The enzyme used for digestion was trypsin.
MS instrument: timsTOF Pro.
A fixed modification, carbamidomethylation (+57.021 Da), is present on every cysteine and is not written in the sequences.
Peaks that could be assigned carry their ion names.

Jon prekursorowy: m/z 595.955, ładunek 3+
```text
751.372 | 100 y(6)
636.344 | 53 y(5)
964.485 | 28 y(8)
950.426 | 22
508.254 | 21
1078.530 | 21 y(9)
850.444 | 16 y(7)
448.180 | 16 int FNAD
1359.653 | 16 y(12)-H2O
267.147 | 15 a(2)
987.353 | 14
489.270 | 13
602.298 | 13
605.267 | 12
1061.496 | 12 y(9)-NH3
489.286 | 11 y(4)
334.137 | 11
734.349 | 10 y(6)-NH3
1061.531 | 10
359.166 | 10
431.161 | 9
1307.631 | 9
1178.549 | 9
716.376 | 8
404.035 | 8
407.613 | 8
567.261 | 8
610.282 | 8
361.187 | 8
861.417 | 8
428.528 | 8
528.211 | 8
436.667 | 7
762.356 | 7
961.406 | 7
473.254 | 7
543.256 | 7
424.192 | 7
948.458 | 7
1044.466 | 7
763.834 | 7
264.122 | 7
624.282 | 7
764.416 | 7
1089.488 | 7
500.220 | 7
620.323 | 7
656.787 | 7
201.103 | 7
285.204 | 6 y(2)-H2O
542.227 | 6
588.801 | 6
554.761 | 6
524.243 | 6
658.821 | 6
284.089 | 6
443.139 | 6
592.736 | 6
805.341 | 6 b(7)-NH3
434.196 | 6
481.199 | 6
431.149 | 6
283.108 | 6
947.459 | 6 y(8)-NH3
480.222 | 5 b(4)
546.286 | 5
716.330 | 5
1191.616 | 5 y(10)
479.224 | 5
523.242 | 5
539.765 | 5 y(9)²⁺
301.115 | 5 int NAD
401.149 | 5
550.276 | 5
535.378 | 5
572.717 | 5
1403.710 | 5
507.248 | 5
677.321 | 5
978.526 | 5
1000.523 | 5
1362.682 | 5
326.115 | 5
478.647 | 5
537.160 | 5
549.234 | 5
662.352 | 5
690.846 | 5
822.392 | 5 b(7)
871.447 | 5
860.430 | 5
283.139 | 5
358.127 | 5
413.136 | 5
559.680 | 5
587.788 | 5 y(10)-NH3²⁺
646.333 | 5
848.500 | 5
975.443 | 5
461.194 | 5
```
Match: FFNADINNVDFADRK (prob. 99%)
Modified residues: none
Elemental formula: C80H116N22O25
Calculated monoisotopic mass: 1784.8482 Da
Cleavages seen: 8 of 14
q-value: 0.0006
Neutral mass: 1784.843 Da
Order not fixed by the main ion series: F1-A4, A12-K15